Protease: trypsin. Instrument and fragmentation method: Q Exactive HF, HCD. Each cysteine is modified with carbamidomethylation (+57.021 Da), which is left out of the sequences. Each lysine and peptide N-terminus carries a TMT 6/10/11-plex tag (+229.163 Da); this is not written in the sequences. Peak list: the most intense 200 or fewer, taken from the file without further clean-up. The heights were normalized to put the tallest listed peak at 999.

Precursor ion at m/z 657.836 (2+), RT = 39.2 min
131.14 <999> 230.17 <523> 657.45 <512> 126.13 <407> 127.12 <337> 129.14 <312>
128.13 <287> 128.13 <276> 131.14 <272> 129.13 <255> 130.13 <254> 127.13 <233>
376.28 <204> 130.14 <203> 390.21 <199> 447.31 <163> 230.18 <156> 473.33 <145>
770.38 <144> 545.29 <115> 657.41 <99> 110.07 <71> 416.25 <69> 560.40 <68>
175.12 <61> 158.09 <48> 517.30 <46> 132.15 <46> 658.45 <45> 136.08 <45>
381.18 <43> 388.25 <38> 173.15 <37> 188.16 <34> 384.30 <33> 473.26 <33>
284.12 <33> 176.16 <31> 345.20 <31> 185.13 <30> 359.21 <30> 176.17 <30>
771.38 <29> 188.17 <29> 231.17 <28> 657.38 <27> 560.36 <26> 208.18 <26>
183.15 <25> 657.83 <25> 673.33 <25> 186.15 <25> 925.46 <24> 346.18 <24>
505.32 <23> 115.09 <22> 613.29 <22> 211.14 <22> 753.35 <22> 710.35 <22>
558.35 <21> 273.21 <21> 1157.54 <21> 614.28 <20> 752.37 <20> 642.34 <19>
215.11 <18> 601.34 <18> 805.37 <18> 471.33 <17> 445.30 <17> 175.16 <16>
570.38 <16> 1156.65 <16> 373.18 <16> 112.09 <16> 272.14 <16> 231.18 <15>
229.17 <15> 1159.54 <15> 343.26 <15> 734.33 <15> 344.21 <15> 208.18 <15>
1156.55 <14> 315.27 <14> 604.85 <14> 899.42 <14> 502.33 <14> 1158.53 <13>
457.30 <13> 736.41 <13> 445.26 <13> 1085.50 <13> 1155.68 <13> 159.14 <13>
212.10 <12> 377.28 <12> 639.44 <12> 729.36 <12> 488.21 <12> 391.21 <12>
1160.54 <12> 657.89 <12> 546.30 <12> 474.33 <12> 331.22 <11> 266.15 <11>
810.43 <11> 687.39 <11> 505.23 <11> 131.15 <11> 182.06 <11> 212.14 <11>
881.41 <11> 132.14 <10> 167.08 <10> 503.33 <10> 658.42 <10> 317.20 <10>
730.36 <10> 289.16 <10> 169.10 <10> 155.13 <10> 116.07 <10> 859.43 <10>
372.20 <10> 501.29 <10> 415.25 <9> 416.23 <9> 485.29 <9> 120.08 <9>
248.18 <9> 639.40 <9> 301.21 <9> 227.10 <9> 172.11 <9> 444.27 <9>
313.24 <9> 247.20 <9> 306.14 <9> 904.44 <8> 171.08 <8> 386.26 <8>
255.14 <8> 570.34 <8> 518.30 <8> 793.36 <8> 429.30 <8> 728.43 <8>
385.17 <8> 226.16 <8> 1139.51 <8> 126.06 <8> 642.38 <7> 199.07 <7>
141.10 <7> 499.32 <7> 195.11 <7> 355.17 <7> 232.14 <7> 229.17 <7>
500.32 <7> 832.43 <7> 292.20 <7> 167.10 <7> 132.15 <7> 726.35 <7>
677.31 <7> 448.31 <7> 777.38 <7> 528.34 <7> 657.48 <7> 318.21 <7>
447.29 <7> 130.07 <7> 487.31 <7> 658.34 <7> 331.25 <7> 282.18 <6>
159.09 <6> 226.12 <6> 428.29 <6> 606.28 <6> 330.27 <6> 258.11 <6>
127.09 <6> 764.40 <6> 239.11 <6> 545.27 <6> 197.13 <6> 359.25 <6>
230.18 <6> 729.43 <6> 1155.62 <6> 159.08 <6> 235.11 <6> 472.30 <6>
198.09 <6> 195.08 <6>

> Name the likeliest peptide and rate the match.
WEPPADTGGR
ID confidence: very strong
Runners-up: -

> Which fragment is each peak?
reporter ion: 131.14
cleaved tag: 230.17
reporter ion: 126.13
reporter ion: 127.12
reporter ion: 129.14
reporter ion: 128.13
reporter ion: 128.13
reporter ion: 131.14
reporter ion: 129.13
reporter ion: 130.13
reporter ion: 127.13
reporter ion: 130.14
y4: 390.21
y8: 770.38
b2: 545.29
b1: 416.25
y1: 175.12
y1-NH3: 158.09
a2: 517.30
reporter ion isotope: 132.15
internal PPAD: 381.18
a1: 388.25
internal PAD: 284.12
y8 isotope: 771.38
cleaved tag isotope: 231.17
precursor^2: 657.83
y7: 673.33
b6: 925.46
y8-NH3: 753.35
y8-H2O: 752.37
b3: 642.34
y2-NH3: 215.11
y4-NH3: 373.18
Imm-R-NH3: 112.09
y3-NH3: 272.14
y9: 899.42
y5-NH3: 488.21
y4 isotope: 391.21
b2 isotope: 546.30
internal PPA: 266.15
b5: 810.43
y5: 505.23
reporter ion: 131.15
y9-H2O: 881.41
reporter ion isotope: 132.14
y3: 289.16
y4-H2O: 372.20
a2 isotope: 518.30
internal PADT: 385.17
y2: 232.14
precursor^2 isotope: 658.34
Imm-W: 159.09

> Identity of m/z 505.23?
The peak at m/z 505.23 comes from y5, that is, the last 5 residues (DTGGR), charge 1+.